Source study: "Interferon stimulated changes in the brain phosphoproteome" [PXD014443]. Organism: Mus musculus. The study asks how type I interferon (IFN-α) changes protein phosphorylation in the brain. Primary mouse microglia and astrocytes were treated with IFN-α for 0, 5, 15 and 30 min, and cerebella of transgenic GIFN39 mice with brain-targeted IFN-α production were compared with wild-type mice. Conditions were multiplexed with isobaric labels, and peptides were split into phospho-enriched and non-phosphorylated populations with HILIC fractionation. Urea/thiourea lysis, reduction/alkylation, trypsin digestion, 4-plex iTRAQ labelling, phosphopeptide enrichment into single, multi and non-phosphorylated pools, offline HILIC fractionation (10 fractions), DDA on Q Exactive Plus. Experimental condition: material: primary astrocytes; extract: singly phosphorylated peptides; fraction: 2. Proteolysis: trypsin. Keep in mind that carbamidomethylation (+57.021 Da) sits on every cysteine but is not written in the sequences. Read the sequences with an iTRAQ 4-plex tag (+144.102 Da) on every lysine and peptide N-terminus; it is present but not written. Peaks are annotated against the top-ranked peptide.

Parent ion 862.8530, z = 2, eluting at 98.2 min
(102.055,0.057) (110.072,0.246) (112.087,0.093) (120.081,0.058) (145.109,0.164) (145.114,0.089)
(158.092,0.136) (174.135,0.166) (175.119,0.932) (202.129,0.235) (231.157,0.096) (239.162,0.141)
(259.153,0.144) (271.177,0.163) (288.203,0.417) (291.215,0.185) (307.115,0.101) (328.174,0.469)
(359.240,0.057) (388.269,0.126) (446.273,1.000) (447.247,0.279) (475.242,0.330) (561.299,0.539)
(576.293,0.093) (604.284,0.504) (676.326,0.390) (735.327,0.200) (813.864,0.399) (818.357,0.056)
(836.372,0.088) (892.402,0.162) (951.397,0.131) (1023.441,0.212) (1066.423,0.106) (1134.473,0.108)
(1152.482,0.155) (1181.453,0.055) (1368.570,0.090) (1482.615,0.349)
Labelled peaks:
446.273 y(4)
175.119 y(1)
561.299 y(5)
604.284 b(5)-H3PO4
328.174 b(3)-H3PO4
288.203 y(2)
813.864 precursor-H3PO4(2+)
676.326 y(6)
475.242 b(4)-H3PO4
202.129 b(1)
1023.441 y(9)
735.327 b(6)-H3PO4
174.135 a(1)
145.109 whole tag
271.177 y(2)-NH3
892.402 y(8)
1152.482 y(10)
259.153 b(2)
158.092 y(1)-NH3
951.397 b(8)-H3PO4
1134.473 y(10)-H2O
1066.423 b(9)-H3PO4
231.157 a(2)
112.087 imm(R-NH3)
1368.570 y(12)-H3PO4
836.372 b(7)-H3PO4
120.081 imm(F)
102.055 imm(E)
359.240 y(3)
1181.453 b(10)-H3PO4
Likeliest peptide: GGS[Phospho]FEMTDDDSAIR
Assignment confidence: confident, 99%
Next best: none found
PTMs: phosphorylation on S3; Formula: C64[13C]3H106N18[15N]O30PS; Monoisotopic mass: 1723.6882 Da; Precursor error: +1.9 ppm; Share of listed intensity explained: 82%; Neutral mass: 1723.691 Da; Order not fixed by the main ion series: S3-F4, T7-D8